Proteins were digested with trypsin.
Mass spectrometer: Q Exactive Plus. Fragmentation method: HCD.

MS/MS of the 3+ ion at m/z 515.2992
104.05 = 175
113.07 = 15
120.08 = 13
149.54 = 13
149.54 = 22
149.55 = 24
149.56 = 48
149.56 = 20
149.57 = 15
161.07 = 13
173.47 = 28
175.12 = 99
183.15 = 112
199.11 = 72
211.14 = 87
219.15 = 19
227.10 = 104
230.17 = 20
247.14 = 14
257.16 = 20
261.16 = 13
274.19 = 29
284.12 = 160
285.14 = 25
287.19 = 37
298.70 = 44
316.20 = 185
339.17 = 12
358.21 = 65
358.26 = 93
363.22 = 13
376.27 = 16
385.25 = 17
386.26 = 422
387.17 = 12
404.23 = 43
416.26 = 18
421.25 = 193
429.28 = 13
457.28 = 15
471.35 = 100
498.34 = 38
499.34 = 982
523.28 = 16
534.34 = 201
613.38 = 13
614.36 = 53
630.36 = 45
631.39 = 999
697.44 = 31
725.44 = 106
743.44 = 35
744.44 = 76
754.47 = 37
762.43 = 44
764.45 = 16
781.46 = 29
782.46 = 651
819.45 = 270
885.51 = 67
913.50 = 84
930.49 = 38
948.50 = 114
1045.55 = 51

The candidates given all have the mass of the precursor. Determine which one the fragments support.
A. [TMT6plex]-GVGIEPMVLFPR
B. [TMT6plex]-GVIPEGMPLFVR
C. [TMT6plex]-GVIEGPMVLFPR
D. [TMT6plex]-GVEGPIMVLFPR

Selected: B, [TMT6plex]-GVIPEGMPLFVR. How many b and y ions does each candidate match? 8 for A, 17 for B, 11 for C and 8 for D.

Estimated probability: 99%
Assignments:
y1	175.12
y2	274.19
y3	421.25
y4	534.34
y5	631.39
y5++	316.20
y6	762.43
y7	819.45
y8	948.50
y9	1045.55
y9++	523.28
b1	287.19
b2	386.26
b3	499.34
b5	725.44
b6	782.46
b7	913.50
y2-NH3	257.16
y3-NH3	404.23
y5-NH3	614.36
y8-H2O	930.49
b6-H2O	764.45
a2	358.26
a3	471.35
a5	697.44
a6	754.47
a7	885.51
int(IP-CO)	183.15
int(PE-CO)	199.11
int(IP)	211.14
int(FV-CO)	219.15
int(PE)	227.10
int(FV)	247.14
int(LF)	261.16
int(PEG)	284.12
int(PLF)	358.21
int(PLFV)	457.28
M immonium	104.05
F immonium	120.08
tag ion	230.17